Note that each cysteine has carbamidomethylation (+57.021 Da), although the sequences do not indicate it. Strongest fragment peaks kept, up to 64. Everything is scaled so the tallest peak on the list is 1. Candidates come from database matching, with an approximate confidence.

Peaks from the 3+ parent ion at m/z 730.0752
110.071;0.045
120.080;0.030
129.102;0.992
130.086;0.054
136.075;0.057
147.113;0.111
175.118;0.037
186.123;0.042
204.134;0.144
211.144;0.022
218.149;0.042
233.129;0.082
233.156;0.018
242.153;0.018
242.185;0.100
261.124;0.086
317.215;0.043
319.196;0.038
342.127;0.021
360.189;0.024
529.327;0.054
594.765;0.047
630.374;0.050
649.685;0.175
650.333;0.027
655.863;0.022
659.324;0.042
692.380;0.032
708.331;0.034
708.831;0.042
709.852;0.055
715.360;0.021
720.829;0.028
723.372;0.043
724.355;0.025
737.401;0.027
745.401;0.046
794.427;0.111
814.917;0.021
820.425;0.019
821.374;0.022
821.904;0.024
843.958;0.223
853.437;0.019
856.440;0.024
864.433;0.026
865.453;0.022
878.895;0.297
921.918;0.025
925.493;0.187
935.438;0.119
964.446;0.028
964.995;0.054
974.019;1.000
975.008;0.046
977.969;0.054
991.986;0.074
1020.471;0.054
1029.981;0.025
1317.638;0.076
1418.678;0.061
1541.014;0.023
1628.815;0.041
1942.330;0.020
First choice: LKPYVNYRAPAGIDTPLTAK, probability 0.99
Calculated monoisotopic mass: 2187.2052 Da | Bond coverage: 13 of 19 | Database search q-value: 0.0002 | Protein's organism: Mus musculus | Precursor neutral mass: 2187.204 Da | Residues the ladder does not order: R8-I13, P16-L17
Annotation: y(1)-H2O = 129.10, y(1)-NH3 = 130.09, Imm-Y = 136.08, y(1) = 147.11, y(2) = 218.15, b(2) = 242.19, y(3) = 319.20, internal PYV = 360.19, y(5) = 529.33, y(6) = 630.37, y(13)^2 = 655.86, y(19)^3 = 692.38, y(14)^2 = 737.40, y(7) = 745.40, y(15)^2 = 794.43, y(16)^2 = 843.96, y(17)^2 = 925.49, y(18)^2 = 974.02

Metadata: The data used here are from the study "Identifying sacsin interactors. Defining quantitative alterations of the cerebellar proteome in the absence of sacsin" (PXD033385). Species listed for the study: Homo sapiens and Mus musculus. Sample conditions: strain: C57BL/6; material: cerebellum; genotype: wild type; extract: whole tissue lysate (8 M urea); method: Orbitrap Exploris 480. Protein digestion was performed with trypsin. Fragment ions were generated by HCD.